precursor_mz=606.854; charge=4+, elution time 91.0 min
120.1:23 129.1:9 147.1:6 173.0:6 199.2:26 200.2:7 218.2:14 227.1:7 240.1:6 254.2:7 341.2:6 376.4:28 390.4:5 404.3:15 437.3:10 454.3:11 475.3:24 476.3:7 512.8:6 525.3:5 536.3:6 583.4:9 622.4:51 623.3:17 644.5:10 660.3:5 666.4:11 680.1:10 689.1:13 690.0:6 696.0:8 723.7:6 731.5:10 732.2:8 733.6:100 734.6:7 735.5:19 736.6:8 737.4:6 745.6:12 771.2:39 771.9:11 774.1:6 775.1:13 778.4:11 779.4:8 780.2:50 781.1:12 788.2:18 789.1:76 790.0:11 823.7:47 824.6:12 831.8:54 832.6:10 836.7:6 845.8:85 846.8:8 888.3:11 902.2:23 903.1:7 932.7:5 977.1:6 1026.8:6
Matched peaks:
147.1,y(1) +K
218.2,y(2) +A
404.3,y(4) +SV
475.3,y(5) +A
622.4,y(6) +F
735.5,y(7) +L
788.2,y(15)++
823.7,y(16)++ +A
733.6,y(21)+++
771.2,y(22)+++ +L
227.1,b(2) +LL
583.4,b(5) +ARE
390.4,b(7)++ +PV
689.1,b(13)++
745.6,b(14)++ +I
789.1,b(15)++ +S
845.8,b(16)++ +L
902.2,b(17)++ +L
129.1,y(1)-H2O
977.1,y(19)-H2O++
437.3,b(4)-NH3
680.1,b(13)-H2O++
780.2,b(15)-H2O++
199.2,a(2)
454.3,b(4) or b(9)++
120.1,imm F
476.3,y(5) M+1
623.3,y(6) M+1
736.6,y(7) M+1
Best candidate: LLAREPVAGERPSISLLFASVAK (99%)
Modified residues: none
Formula: C110H186N30O31
Calculated mass: 2423.3900 Da
Share of listed intensity explained: 68%
Observed mass: 2423.387 Da
Residues the ladder does not order: A3-E5, P6-V7, G9-S13, S20-V21

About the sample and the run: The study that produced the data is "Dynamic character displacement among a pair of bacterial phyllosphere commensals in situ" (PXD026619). The study covers Rhizobium sp. Leaf68 and Sphingomonas sp. Leaf257. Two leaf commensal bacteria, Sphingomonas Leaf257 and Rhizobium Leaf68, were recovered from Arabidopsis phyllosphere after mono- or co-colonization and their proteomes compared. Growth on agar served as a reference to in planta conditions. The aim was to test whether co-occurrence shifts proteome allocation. The peptides come from proteins digested with trypsin. Instrument used: Orbitrap Fusion. Fragmentation used: HCD. Fragments were measured at unit resolution, so match them within 0.5 m/z.